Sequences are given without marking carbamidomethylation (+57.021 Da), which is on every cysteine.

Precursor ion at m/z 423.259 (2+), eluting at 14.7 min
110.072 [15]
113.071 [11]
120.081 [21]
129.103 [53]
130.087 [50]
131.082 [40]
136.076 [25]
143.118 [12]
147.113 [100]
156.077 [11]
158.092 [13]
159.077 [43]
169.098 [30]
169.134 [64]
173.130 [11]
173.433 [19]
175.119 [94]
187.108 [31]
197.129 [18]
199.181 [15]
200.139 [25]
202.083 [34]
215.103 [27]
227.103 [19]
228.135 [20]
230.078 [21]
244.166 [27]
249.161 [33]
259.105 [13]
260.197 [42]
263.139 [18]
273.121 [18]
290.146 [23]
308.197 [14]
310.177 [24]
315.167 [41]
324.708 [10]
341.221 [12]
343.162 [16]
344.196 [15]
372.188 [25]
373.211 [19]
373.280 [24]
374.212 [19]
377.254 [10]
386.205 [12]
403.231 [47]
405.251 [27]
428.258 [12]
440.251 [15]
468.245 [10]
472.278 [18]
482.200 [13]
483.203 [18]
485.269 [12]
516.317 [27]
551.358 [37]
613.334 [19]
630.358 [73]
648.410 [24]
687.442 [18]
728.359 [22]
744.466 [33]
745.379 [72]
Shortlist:
1. TGSNLLLK (probable, 95%)
Monoisotopic mass: 844.5018 Da | Explained intensity: 29% | Backbone bonds with an ion: 5 of 7 | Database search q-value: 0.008 | Observed mass: 844.503 Da | Residues the ladder does not order: S3-L5
Marked peaks:
110.072 [15] [unknown]
113.071 [11] [unknown]
120.081 [21] [unknown]
129.103 [53] [y1-H2O]
130.087 [50] [y1-NH3]
131.082 [40] [a2]
136.076 [25] [unknown]
143.118 [12] [unknown]
147.113 [100] [y1]
156.077 [11] [unknown]
158.092 [13] [unknown]
159.077 [43] [b2]
169.098 [30] [unknown]
169.134 [64] [unknown]
173.130 [11] [unknown]
173.433 [19] [unknown]
175.119 [94] [unknown]
187.108 [31] [unknown]
197.129 [18] [unknown]
199.181 [15] [unknown]
200.139 [25] [unknown]
202.083 [34] [unknown]
215.103 [27] [unknown]
227.103 [19] [unknown]
228.135 [20] [unknown]
230.078 [21] [unknown]
244.166 [27] [unknown]
249.161 [33] [unknown]
259.105 [13] [GSN internal]
260.197 [42] [y2]
263.139 [18] [unknown]
273.121 [18] [unknown]
290.146 [23] [unknown]
308.197 [14] [unknown]
310.177 [24] [unknown]
315.167 [41] [SNL internal]
324.708 [10] [unknown]
341.221 [12] [NLL internal]
343.162 [16] [unknown]
344.196 [15] [unknown]
372.188 [25] [GSNL internal]
373.211 [19] [unknown]
373.280 [24] [y3]
374.212 [19] [unknown]
377.254 [10] [unknown]
386.205 [12] [unknown]
403.231 [47] [unknown]
405.251 [27] [unknown]
428.258 [12] [unknown]
440.251 [15] [unknown]
468.245 [10] [unknown]
472.278 [18] [unknown]
482.200 [13] [unknown]
483.203 [18] [unknown]
485.269 [12] [unknown]
516.317 [27] [unknown]
551.358 [37] [unknown]
613.334 [19] [unknown]
630.358 [73] [unknown]
648.410 [24] [unknown]
687.442 [18] [y6]
728.359 [22] [unknown]
744.466 [33] [y7]
745.379 [72] [unknown]

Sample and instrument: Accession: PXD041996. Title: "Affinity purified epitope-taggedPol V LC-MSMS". Species of origin: Arabidopsis thaliana. Proteins were subjected to digestion with trypsin. Acquisition: HCD on Q Exactive.